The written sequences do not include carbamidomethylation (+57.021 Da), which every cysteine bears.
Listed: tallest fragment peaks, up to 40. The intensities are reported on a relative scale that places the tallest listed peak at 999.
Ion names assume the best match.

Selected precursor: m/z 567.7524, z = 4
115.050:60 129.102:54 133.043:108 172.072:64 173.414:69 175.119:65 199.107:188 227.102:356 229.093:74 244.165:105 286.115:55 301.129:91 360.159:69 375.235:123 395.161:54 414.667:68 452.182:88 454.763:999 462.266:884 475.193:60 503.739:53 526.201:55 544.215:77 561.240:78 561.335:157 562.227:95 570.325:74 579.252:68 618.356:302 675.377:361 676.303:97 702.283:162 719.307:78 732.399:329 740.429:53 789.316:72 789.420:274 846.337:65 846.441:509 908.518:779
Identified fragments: 115.050 is int GG | 133.043 is immonium C(cam) | 172.072 is int GGG | 175.119 is y1 | 229.093 is b4-H2O²⁺ | 301.129 is b2 | 360.159 is b6²⁺ | 375.235 is y3 | 395.161 is b7-NH3²⁺ | 452.182 is b9-NH3²⁺ | 462.266 is y4 | 475.193 is b4 | 503.739 is y11²⁺ | 544.215 is b5-H2O | 561.335 is y5 | 562.227 is b5 | 618.356 is y6 | 675.377 is y7 | 702.283 is b6-NH3 | 719.307 is b6 | 732.399 is y8 | 789.316 is b7-NH3 | 789.420 is y9 | 846.337 is b8-NH3 | 846.441 is y10
Candidates:
  HYSSSR[Deamidated]SGGGGGGGGCGGGGGVSSLR (confidence 90%)
PTMs: citrullination on R6
Explained intensity: 58%
Bonds covered: 14 of 25
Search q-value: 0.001
Taxon: Homo sapiens
Observed mass: 2266.980 Da
Stretches of unproven order: H1-Y2, S7-G15, S24-L25

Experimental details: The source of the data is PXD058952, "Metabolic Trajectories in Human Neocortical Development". Material from Homo sapiens was analysed. Protein digestion was performed with trypsin. MS/MS on Orbitrap Fusion, fragmentation by HCD.